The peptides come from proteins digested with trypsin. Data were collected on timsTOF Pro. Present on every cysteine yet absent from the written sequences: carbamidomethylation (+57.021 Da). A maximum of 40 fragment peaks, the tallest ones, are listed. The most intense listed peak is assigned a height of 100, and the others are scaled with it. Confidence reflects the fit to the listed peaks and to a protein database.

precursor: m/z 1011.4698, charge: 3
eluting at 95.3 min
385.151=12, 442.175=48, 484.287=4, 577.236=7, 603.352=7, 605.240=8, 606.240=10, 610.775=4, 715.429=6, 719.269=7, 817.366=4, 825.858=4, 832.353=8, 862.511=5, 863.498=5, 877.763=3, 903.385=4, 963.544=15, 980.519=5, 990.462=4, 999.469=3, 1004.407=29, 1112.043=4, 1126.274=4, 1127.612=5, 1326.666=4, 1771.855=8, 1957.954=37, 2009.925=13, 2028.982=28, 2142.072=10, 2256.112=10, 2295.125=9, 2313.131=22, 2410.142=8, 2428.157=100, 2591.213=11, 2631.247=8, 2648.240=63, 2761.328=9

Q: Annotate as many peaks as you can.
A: y(6) (715.429); y(7) +F (862.511); y(8) +T (963.544); y(14) (1771.855); y(16) +SV (1957.954); y(17) +A (2028.982); y(18) +L (2142.072); y(19) +N (2256.112); y(20) +G (2313.131); y(21) +D (2428.157); y(22) +Y (2591.213); y(23) +G (2648.240); y(24) +L (2761.328); b(3) +(-17.03)-QCL (385.151); b(4) +G (442.175); b(5) +Y (605.240); b(9) (1004.407); y(20)-H2O (2295.125); y(21)-H2O (2410.142); y(23)-NH3 (2631.247)

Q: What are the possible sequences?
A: (-17.03)-QCLGYDGNLASVHSYEEYTFIQDLVK [firm]

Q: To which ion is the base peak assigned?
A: The signal at m/z 2428.157 corresponds to y(21), namely the last 21 residues (DGNLASVHSYEEYTFIQDLVK), charge 1+.

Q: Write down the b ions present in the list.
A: b3, b4, b5 and b9.

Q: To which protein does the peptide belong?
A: C-type lectin domain-containing protein (A0A8C2JJP6, Cyprinus carpio), residues 69 to 94 (shared; other genes: 4).